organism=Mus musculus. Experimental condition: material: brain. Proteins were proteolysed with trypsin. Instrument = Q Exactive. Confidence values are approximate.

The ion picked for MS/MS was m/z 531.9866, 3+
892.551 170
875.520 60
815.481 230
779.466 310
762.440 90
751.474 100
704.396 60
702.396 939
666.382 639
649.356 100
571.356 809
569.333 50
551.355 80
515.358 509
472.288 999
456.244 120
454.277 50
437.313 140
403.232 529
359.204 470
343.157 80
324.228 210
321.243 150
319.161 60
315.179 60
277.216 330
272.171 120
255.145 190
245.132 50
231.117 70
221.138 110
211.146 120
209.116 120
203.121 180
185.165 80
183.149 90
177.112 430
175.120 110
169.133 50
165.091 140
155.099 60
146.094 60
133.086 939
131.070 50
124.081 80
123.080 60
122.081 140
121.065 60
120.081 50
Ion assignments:
175.120 → y1
183.149 → a2
203.121 → int MV-CO
211.146 → b2
231.117 → int MV
245.132 → int LM
255.145 → y2-NH3
272.171 → y2
324.228 → b3
359.204 → y3
437.313 → b4
454.277 → y4-H2O
456.244 → int LLND
472.288 → y4
551.355 → b5
571.356 → y5
649.356 → b6-NH3
666.382 → b6
702.396 → y6
751.474 → a7
762.440 → b7-NH3
779.466 → b7
815.481 → y7
875.520 → b8-NH3
892.551 → b8
Best hit: PLLLNDLLMVLSPR
Confidence in the match: high, 99%
Modifications: none
Elemental formula: C73H128N18O19S
Theoretical neutral mass: 1592.9324 Da
Error: +3.5 ppm
Matched intensity: 60%
Bond coverage: 12 of 13
Precursor neutral mass: 1592.938 Da
Order taken from the database: P1-L2